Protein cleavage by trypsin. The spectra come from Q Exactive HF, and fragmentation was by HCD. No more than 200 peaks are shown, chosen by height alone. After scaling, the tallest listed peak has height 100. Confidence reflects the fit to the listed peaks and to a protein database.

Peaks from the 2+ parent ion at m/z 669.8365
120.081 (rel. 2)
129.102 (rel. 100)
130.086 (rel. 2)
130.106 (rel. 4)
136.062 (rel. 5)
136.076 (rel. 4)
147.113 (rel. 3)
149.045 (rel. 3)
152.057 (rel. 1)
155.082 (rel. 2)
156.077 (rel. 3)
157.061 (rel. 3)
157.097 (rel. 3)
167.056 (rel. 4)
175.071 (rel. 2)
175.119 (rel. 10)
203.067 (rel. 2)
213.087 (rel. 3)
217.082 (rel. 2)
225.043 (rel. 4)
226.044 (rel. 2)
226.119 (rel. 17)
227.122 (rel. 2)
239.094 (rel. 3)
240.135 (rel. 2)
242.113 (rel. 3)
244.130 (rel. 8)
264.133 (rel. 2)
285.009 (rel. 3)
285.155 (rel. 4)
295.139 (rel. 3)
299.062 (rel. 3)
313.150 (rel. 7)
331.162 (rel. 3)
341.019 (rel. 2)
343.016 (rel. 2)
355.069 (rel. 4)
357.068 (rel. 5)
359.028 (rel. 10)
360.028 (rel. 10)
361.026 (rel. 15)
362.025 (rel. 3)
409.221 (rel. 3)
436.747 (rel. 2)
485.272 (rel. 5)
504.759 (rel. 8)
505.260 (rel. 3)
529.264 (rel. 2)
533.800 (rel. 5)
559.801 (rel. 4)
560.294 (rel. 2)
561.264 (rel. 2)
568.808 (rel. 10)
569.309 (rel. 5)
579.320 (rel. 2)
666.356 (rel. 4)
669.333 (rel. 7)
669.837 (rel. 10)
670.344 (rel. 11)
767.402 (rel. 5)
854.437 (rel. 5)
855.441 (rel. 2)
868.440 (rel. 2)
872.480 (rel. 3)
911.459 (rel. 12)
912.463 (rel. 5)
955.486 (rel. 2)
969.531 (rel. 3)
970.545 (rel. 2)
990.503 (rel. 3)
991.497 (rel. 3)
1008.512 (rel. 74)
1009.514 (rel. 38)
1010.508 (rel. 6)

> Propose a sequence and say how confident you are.
SDKPGSTSAVSFR (99%)

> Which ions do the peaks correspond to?
120.08 immonium F | 175.07 a2 | 175.12 y1 | 203.07 b2 | 242.11 int. PGS | 313.15 b3-H2O | 331.16 b3 | 409.22 y3 | 504.76 y10++ | 505.26 y10++ iso1 | 559.80 y11-H2O++ | 560.29 y11-NH3++ | 568.81 y11++ | 569.31 y11++ iso1 | 579.32 y5 | 666.36 y6 | 669.84 precursor++ | 670.34 precursor++ iso1 | 767.40 y7 | 854.44 y8 | 855.44 y8 iso1 | 911.46 y9 | 912.46 y9 iso1 | 990.50 y10-H2O | 991.50 y10-NH3 | 1008.51 y10 | 1009.51 y10 iso1